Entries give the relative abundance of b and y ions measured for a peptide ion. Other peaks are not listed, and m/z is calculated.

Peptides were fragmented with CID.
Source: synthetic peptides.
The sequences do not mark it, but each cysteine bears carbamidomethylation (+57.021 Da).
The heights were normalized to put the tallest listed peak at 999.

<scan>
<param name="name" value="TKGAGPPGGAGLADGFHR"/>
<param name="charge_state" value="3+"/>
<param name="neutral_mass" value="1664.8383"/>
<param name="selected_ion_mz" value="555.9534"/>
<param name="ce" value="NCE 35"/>
<productMz>156.593 175.119 208.119 230.127 230.150 258.638 287.171 305.171 312.178 316.151 333.682 351.670 358.208 362.193 397.711 408.212 415.230 426.222 436.722 459.246 472.241 482.764 500.752 512.283 516.268 518.283 529.262 575.796 577.789 604.307 609.336 626.315 631.295 654.826 666.357 677.841 690.344 702.332 718.855 723.378 746.371 782.903 794.416 815.416 851.437 872.437 943.474 964.521 1000.496 1035.558 1057.517 1150.585 1154.570 1207.607 1251.623 1354.675</productMz>
<int>1 14 1 71 71 56 7 3 27 19 2 39 28 8 13 20 28 16 56 26 17 45 18 28 109 42 39 32 22 10 8 169 128 218 12 11 72 195 999 21 54 3 31 16 44 29 5 27 5 7 6 17 7 1 1 2</int>
<annotation>"y2(2+)" "y1" "b5(2+)" "y3(2+)" "b2" "y4(2+)" "b3" "b7(2+)" "y2" "y5(2+)" "b8(2+)" "y6(2+)" "b4" "b9(2+)" "b10(2+)" "y7(2+)" "b5" "b11(2+)" "y8(2+)" "y3" "y9(2+)" "b12(2+)" "y10(2+)" "b6" "y4" "b13(2+)" "y11(2+)" "b14(2+)" "y12(2+)" "b15(2+)" "b7" "y13(2+)" "y5" "y14(2+)" "b8" "b16(2+)" "y15(2+)" "y6" "y16(2+)" "b9" "b17(2+)" "y17(2+)" "b10" "y7" "b11" "y8" "y9" "b12" "y10" "b13" "y11" "b14" "y12" "b15" "y13" "b16"</annotation>
</scan>

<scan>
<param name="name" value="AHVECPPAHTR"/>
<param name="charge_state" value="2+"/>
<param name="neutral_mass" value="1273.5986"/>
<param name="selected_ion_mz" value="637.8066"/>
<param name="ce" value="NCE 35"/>
<productMz>209.103 276.167 291.161 308.172 413.226 437.214 484.224 484.263 500.227 533.759 550.751 581.315 597.245 602.288 678.368 694.298 791.350 838.399 862.388 967.441 999.447 1066.510 1100.494</productMz>
<int>352 36 6 383 74 279 25 25 8 140 5 100 494 176 999 57 10 547 43 749 89 727 54</int>
<annotation>"b2" "y2" "y5(2+)" "b3" "y3" "b4" "y8(2+)" "y4" "b9(2+)" "y9(2+)" "b10(2+)" "y5" "b5" "y10(2+)" "y6" "b6" "b7" "y7" "b8" "y8" "b9" "y9" "b10"</annotation>
</scan>

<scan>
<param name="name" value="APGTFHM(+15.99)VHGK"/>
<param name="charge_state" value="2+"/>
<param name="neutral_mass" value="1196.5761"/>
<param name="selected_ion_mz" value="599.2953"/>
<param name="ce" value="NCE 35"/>
<productMz>204.134 341.193 440.262 515.250 526.243 587.297 611.294 724.356 758.329 857.397 871.424 972.472 994.456 1029.493 1051.478</productMz>
<int>132 378 67 999 881 841 49 324 177 467 162 217 173 92 38</int>
<annotation>"y2" "y3" "y4" "y9(2+)" "b10(2+)" "y5" "b6" "y6" "b7" "b8" "y7" "y8" "b9" "y9" "b10"</annotation>
</scan>

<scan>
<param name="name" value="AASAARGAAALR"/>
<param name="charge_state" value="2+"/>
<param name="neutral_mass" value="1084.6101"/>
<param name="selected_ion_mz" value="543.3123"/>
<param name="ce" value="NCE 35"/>
<productMz>175.119 230.114 288.203 293.159 301.151 328.677 357.722 359.240 364.196 372.188 393.241 399.714 428.759 430.277 456.257 472.275 501.314 507.794 528.289 558.336 585.310 656.347 714.437 727.385 785.474 798.422 856.511 911.506 943.543</productMz>
<int>490 125 62 4 76 12 33 119 46 48 70 46 48 213 17 87 143 73 378 949 52 202 12 301 10 683 8 999 13</int>
<annotation>"y1" "b3" "y2" "b7(2+)" "b4" "b8(2+)" "y7(2+)" "y3" "b9(2+)" "b5" "y8(2+)" "b10(2+)" "y9(2+)" "y4" "b11(2+)" "y10(2+)" "y5" "y11(2+)" "b6" "y6" "b7" "b8" "y7" "b9" "y8" "b10" "y9" "b11" "y10"</annotation>
</scan>

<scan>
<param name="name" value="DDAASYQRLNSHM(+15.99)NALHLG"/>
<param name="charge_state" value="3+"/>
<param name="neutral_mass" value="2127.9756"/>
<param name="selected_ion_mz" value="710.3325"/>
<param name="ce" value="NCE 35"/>
<productMz>231.061 302.098 326.182 373.135 386.195 439.266 454.724 460.167 498.240 510.303 555.261 611.278 611.803 623.231 624.346 679.808 751.289 753.326 753.883 771.382 810.347 835.415 845.866 878.931 902.408 907.390 908.441 914.450 949.968 970.937 995.473 1007.482 1020.474 1027.479 1109.516 1134.517 1221.549 1222.600 1358.608 1619.687</productMz>
<int>54 137 80 58 7 31 40 34 83 45 47 92 92 87 179 235 41 72 164 130 83 142 179 689 999 39 42 361 204 711 42 10 31 3 47 46 24 43 7 2</int>
<annotation>"b2" "b3" "y3" "b4" "y7(2+)" "y4" "y8(2+)" "b5" "y9(2+)" "y5" "y10(2+)" "b11(2+)" "y11(2+)" "b6" "y6" "b12(2+)" "b7" "b13(2+)" "y13(2+)" "y7" "b14(2+)" "y14(2+)" "b15(2+)" "y15(2+)" "b16(2+)" "b8" "y8" "y16(2+)" "y17(2+)" "b17(2+)" "y9" "y18(2+)" "b9" "b18(2+)" "y10" "b10" "b11" "y11" "b12" "b14"</annotation>
</scan>

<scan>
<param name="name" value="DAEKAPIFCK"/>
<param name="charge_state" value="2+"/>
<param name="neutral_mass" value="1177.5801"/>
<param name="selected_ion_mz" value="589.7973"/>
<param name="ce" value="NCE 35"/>
<productMz>187.071 258.127 307.143 316.114 332.678 363.195 368.197 432.244 436.729 444.209 454.212 496.765 515.246 516.745 532.284 567.296 612.299 664.349 725.383 735.386 863.481 872.451 992.523 1032.482</productMz>
<int>53 38 149 86 17 12 9 178 23 135 197 286 336 90 544 60 11 999 116 800 271 140 40 164</int>
<annotation>"b2" "b5(2+)" "y2" "b3" "y5(2+)" "b7(2+)" "y6(2+)" "y7(2+)" "b8(2+)" "b4" "y3" "y8(2+)" "b5" "b9(2+)" "y9(2+)" "y4" "b6" "y5" "b7" "y6" "y7" "b8" "y8" "b9"</annotation>
</scan>

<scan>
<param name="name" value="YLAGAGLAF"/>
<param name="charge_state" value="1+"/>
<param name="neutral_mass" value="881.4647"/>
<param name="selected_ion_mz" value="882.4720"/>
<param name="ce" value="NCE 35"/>
<productMz>277.155 348.192 350.207 405.213 407.229 476.250 478.266 533.272 535.287 606.325 646.356 717.393 719.409</productMz>
<int>5 9 5 21 7 97 26 204 125 221 677 999 15</int>
<annotation>"b2" "b3" "y3" "b4" "y4" "b5" "y5" "b6" "y6" "y7" "b7" "b8" "y8"</annotation>
</scan>

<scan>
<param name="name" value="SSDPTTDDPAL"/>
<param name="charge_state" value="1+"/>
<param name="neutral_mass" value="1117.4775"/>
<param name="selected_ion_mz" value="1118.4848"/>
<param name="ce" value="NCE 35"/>
<productMz>387.151 415.219 488.199 530.246 589.246 631.293 704.273 732.341 819.300 829.394 916.353 944.421 987.390 1031.453</productMz>
<int>8 135 32 469 83 77 209 20 999 632 50 184 568 4</int>
<annotation>"b4" "y4" "b5" "y5" "b6" "y6" "b7" "y7" "b8" "y8" "b9" "y9" "b10" "y10"</annotation>
</scan>

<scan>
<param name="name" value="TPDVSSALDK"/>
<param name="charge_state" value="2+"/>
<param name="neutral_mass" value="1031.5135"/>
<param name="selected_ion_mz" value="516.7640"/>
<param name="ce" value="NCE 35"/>
<productMz>147.113 199.108 262.140 267.150 310.666 314.135 360.200 375.224 413.203 417.714 446.261 466.240 500.235 533.293 587.267 620.325 658.304 719.393 771.388 834.420 886.415 931.473</productMz>
<int>5 109 41 1 5 113 2 22 124 4 31 999 32 92 8 630 16 215 24 470 67 52</int>
<annotation>"y1" "b2" "y2" "y5(2+)" "y6(2+)" "b3" "y7(2+)" "y3" "b4" "y8(2+)" "y4" "y9(2+)" "b5" "y5" "b6" "y6" "b7" "y7" "b8" "y8" "b9" "y9"</annotation>
</scan>

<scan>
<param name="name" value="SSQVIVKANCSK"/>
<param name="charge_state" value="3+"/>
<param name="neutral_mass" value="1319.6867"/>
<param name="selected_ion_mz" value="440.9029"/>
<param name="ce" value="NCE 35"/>
<productMz>147.113 175.071 234.145 290.131 303.130 354.179 371.727 394.175 402.198 403.713 407.245 460.255 464.267 508.218 509.789 515.282 544.282 573.819 579.255 614.351 617.335 707.350 806.419 919.503 927.526 1018.571</productMz>
<int>81 174 6 10 58 134 17 13 125 252 14 583 10 20 498 47 23 999 97 52 210 7 1 1 1 1</int>
<annotation>"y1" "b2" "y2" "y5(2+)" "b3" "y6(2+)" "b7(2+)" "y3" "b4" "y7(2+)" "b8(2+)" "y8(2+)" "b9(2+)" "y4" "y9(2+)" "b5" "b10(2+)" "y10(2+)" "y5" "b6" "y11(2+)" "y6" "y7" "y8" "b9" "y9"</annotation>
</scan>

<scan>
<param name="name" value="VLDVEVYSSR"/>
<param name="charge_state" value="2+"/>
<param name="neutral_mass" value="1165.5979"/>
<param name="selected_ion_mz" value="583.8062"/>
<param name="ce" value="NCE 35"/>
<productMz>175.119 213.160 262.151 306.161 328.187 349.183 370.682 420.217 427.255 477.730 512.246 534.272 556.298 611.315 655.366 740.357 818.429 839.426 905.461 954.453 992.494 1067.537</productMz>
<int>9 145 63 1 265 253 5 4 190 13 554 51 236 395 309 734 181 239 48 999 10 40</int>
<annotation>"y1" "b2" "y2" "y5(2+)" "b3" "y3" "y6(2+)" "y7(2+)" "b4" "y8(2+)" "y4" "y9(2+)" "b5" "y5" "b6" "y6" "b7" "y7" "b8" "y8" "b9" "y9"</annotation>
</scan>

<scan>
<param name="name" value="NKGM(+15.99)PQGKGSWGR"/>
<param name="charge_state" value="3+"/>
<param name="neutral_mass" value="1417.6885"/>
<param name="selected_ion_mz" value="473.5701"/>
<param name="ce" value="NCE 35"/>
<productMz>175.119 224.105 232.140 243.145 253.130 272.631 281.640 300.167 336.660 345.688 365.171 374.198 418.220 429.219 438.228 447.202 486.754 501.245 505.252 544.255 560.272 562.273 588.783 594.285 622.796 652.830 672.313 690.368 729.335 747.390 857.430 875.448 914.451 972.501 1119.536 1187.563</productMz>
<int>10 1 13 50 1 15 14 13 4 28 9 46 68 45 8 780 434 3 34 14 114 289 999 11 14 94 18 21 17 75 5 4 1 33 1 1</int>
<annotation>"y1" "b4(2+)" "y2" "b2" "y4(2+)" "b5(2+)" "y5(2+)" "b3" "b6(2+)" "y6(2+)" "b7(2+)" "y7(2+)" "y3" "b8(2+)" "y8(2+)" "b4" "y9(2+)" "b10(2+)" "y4" "b5" "y10(2+)" "y5" "y11(2+)" "b11(2+)" "b12(2+)" "y12(2+)" "b6" "y6" "b7" "y7" "b8" "y8" "b9" "y9" "y10" "b11"</annotation>
</scan>

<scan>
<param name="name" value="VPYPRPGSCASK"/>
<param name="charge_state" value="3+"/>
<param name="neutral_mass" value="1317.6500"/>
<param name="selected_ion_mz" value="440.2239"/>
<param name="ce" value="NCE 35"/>
<productMz>147.113 153.095 197.128 233.110 234.145 276.626 305.137 305.182 307.176 353.663 355.703 360.192 384.214 431.714 457.245 465.213 480.240 543.263 552.245 561.772 586.779 610.298 706.319 710.398 767.420 854.452 862.420 959.473</productMz>
<int>5 1 53 46 8 1 1 1 4 5 5 32 2 11 2 2 293 7 4 638 24 999 5 2 1 1 1 2</int>
<annotation>"y1" "y3(2+)" "b2" "y4(2+)" "y2" "y5(2+)" "y6(2+)" "y3" "b5(2+)" "y7(2+)" "b6(2+)" "b3" "b7(2+)" "y8(2+)" "b4" "y4" "y9(2+)" "b10(2+)" "y5" "y10(2+)" "b11(2+)" "y11(2+)" "y7" "b6" "b7" "b8" "y8" "y9"</annotation>
</scan>